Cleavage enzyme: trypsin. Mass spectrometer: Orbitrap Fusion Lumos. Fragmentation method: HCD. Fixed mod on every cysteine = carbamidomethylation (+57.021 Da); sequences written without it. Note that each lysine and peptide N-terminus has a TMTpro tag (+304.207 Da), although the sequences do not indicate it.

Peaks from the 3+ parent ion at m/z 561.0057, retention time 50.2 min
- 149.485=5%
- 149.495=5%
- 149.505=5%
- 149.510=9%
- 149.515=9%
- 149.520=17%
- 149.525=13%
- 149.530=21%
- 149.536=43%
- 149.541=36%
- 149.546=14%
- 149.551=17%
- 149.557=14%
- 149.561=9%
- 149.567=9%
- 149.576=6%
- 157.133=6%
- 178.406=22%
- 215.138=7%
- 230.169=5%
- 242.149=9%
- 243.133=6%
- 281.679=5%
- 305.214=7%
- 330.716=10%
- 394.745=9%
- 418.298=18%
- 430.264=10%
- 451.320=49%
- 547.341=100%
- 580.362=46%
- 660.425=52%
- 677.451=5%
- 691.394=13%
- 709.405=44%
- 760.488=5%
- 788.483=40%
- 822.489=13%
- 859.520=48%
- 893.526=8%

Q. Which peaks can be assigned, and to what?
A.
m/z 451.320: y1
m/z 580.362: y2
m/z 709.405: y3
m/z 822.489: y4
m/z 893.526: y5
m/z 418.298: b1
m/z 547.341: b2
m/z 660.425: b3
m/z 788.483: b4
m/z 859.520: b5
m/z 281.679: y2-18^2+
m/z 691.394: y3-18
m/z 760.488: a4
m/z 215.138: EL-28 internal
m/z 242.149: LQ internal
m/z 243.133: EL internal
m/z 305.214: intact tag

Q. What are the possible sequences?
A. LELQALEEK [high]

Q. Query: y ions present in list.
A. y1, y2, y3, y4 and y5.